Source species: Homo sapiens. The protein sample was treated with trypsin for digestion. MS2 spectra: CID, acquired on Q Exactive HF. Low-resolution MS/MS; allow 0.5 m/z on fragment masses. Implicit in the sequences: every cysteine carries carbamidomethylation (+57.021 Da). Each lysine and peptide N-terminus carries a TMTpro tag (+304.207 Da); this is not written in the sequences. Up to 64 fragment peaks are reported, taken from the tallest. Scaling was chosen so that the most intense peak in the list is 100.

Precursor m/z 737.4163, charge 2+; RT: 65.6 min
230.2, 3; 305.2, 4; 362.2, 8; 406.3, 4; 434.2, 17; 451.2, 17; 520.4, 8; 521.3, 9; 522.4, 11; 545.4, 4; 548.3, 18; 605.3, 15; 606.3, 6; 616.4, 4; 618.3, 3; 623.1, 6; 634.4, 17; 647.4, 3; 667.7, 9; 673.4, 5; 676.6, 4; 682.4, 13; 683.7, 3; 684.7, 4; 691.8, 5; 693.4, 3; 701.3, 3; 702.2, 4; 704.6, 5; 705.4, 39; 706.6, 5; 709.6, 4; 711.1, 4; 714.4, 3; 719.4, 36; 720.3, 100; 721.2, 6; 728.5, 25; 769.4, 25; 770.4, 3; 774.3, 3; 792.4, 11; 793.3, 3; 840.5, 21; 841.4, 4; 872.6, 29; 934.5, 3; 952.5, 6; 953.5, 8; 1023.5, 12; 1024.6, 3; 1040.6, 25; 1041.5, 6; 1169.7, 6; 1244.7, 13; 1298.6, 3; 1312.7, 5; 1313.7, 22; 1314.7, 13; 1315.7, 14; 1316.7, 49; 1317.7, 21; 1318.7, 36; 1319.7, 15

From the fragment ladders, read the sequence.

The neutral mass of the precursor (m/z 737.4163, 2+) is 1472.818 Da.

Starting from water plus a proton (19.018), the y series reads from the C-terminus:
y1 451.2: +432.2 = K(+304.21)
y2 522.4: +71.2 = A
y3 682.4: +160.0 = C(+57.02)
y4 769.4: +87.0 = S
y5 840.5: +71.1 = A
y6 953.5: +113.0 = L/I
y7 1040.6: +87.1 = S
Step from the last y ion to MH+: 433.2 = E with the terminal +304.21

b ions: N-terminus first, starting mass one proton (1.007):
b1 434.2: +433.2 = E with the terminal +304.21
b2 521.3: +87.1 = S
b3 634.4: +113.1 = L/I
b4 705.4: +71.0 = A
b5 792.4: +87.0 = S
b6 952.5: +160.1 = C(+57.02)
b7 1023.5: +71.0 = A
The gap from the last b ion to the whole peptide (MH+, less water) is 432.3, which corresponds to K(+304.21)

Match: ESLASCAK, calculated mass 1472.815 Da. The masses do not tell L from I, so that choice is not read from the ladders.

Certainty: 99%
Assignments: 705.4 = b4 | 769.4 = y4 | 1040.6 = y7 | 728.5 = p-H2O++ | 840.5 = y5 | 434.2 = b1 | 634.4 = b3 | 451.2 = y1 | 682.4 = y3 | 1023.5 = b7 | 522.4 = y2 | 792.4 = b5 | 521.3 = b2 | 953.5 = y6 | 1041.5 = y7 M+1 | 952.5 = b6 | 706.6 = b4 M+1 | 841.4 = y5 M+1 | 616.4 = b3-H2O | 406.3 = a1 | 770.4 = y4 M+1 | 1024.6 = b7 M+1 | 934.5 = b6-H2O | 793.3 = b5 M+1 | 774.3 = b5-H2O